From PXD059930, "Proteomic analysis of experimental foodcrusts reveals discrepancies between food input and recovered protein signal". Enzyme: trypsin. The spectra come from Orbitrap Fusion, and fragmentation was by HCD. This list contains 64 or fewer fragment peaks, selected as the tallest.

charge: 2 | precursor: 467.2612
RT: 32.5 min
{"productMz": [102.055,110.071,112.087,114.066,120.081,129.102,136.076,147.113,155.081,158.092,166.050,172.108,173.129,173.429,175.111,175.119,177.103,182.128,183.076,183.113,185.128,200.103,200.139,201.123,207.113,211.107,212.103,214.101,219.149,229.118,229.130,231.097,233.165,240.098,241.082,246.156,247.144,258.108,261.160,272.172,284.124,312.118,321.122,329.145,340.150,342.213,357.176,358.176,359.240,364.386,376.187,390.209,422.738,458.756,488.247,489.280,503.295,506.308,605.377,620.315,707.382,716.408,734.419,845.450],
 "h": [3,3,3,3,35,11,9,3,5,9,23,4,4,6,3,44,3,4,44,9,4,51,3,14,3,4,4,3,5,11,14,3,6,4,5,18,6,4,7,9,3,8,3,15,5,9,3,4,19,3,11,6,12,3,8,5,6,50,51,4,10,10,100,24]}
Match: AQEVFLAR (confidence 0.99)
Modifications: none | Molecular formula: C42H68N12O12 | Calculated mass: 932.5080 Da | Mass error: -0.1 ppm | Matched intensity: 79% | Organism: Beta vulgaris
Matched peaks: 102.055 imm. E, 112.087 imm. R-17, 120.081 imm. F, 158.092 y1-17, 172.108 a2, 175.119 y1, 183.076 b2-17, 185.128 LA internal, 200.103 b2, 201.123 EV-28 internal, 211.107 EV-18 internal, 219.149 VF-28 internal, 229.118 EV internal, 229.130 y2-17, 233.165 FL-28 internal, 240.098 QE-18 internal, 246.156 y2, 247.144 VF internal, 258.108 QE internal, 261.160 FL internal, 312.118 b3-17, 329.145 b3, 342.213 y3-17, 357.176 QEV internal, 358.176 EVF-18 internal, 359.240 y3, 376.187 EVF internal, 422.738 y7-18^2, 489.280 y4-17, 506.308 y4, 605.377 y5, 716.408 y6-18, 734.419 y6, 845.450 y7-17